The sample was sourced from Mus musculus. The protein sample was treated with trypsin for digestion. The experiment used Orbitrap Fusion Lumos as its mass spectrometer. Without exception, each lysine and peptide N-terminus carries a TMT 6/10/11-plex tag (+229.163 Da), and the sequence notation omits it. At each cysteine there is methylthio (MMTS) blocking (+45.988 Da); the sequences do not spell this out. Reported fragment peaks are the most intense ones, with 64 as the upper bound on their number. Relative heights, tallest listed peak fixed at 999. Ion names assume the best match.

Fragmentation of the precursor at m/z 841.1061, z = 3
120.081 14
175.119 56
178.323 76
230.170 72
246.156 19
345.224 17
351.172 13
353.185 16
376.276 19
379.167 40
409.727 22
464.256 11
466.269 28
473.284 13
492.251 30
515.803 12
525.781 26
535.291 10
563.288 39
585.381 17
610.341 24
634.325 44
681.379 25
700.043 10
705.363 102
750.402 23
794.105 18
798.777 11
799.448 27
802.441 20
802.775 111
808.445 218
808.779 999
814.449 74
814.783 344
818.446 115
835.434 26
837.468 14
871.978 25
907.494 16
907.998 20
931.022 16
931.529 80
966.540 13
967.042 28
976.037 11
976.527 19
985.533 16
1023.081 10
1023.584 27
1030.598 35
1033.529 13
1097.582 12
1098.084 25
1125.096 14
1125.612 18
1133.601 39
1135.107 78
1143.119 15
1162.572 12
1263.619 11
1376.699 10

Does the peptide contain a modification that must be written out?
Yes, it bears phosphorylation on S15.

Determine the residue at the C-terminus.
Arginine, i.e. R.

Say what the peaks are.
175.119 [y1 +R]; 246.156 [y2 +A]; 345.224 [y3 +V]; 473.284 [y4 +Q]; 610.341 [y5 +H]; 681.379 [y6 +A]; 379.167 [b1 +C]; 492.251 [b2 +L]; 563.288 [b3 +A]; 634.325 [b4 +A]; 705.363 [b5 +A]; 818.446 [b6 +L]; 931.529 [b7 +I]; 1030.598 [b8 +V]; 837.468 [b14++]; 750.402 [y7-H3PO4]; 525.781 [y10-H3PO4++]; 931.022 [y18-H3PO4++]; 966.540 [y19-H3PO4++]; 1023.081 [y20-H3PO4++]; 871.978 [b15-H3PO4++]; 907.494 [b16-H3PO4++]; 351.172 [a1]; 464.256 [a2]; 535.291 [a3]; 808.445 [p-H3PO4+++]; 835.434 [p-NH3+++]; 230.170 [tag ion]; 907.998 [b16-H3PO4++ M+1]; 967.042 [y19-H3PO4++ M+1]

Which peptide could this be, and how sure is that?
CLAAALIVLTESGRS[Phospho]AHQVAR (prob. 95%)

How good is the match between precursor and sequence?
That is an error of +2.2 ppm, since the calculated m/z is 841.1042.

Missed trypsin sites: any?
1; cleavage was missed after R14.

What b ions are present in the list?
b1, b2, b3, b4, b5, b6, b7, b8 and b14.

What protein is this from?
Isoform M1 of Pyruvate kinase PKM (Pkm, P52480-2), residues 423 to 443.